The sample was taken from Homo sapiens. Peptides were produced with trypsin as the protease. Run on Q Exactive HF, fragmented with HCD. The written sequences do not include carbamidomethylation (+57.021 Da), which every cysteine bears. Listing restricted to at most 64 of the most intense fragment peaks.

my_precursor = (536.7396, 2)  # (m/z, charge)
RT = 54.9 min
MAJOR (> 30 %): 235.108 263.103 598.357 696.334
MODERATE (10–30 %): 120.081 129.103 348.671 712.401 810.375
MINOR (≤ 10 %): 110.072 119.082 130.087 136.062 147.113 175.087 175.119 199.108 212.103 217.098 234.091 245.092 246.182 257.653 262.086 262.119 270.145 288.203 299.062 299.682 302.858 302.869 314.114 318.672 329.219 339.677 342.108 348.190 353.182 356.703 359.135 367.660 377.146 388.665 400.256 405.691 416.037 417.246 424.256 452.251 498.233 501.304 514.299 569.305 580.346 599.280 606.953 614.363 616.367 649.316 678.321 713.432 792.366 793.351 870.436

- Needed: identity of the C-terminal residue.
  Lysine, i.e. K.

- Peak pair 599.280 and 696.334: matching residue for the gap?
  The interval measures 97.054 and matches proline (P), residue mass 97.053.

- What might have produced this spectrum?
  DFNPTAT(+79.97)VK
Confidence: 99%

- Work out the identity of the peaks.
  imm F	120.08
y1-H2O	129.10
y1-NH3	130.09
y1	147.11
PT internal	199.11
NP internal	212.10
a2	235.11
b2-H2O	245.09
y2	246.18
FN internal	262.12
b2	263.10
PTA internal	270.15
y6-H3PO4 2+	299.68
y3-H3PO4	329.22
y6 2+	348.67
y7-H3PO4 2+	356.70
b3-H2O	359.14
b3	377.15
y4-H3PO4	400.26
y7 2+	405.69
y4	498.23
y5-H3PO4	501.30
y6-H3PO4	598.36
y5	599.28
y6-H2O	678.32
y6	696.33
y7-H3PO4	712.40
y7-H2O	792.37
y7-NH3	793.35
y7	810.38

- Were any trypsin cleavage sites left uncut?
  No missed sites.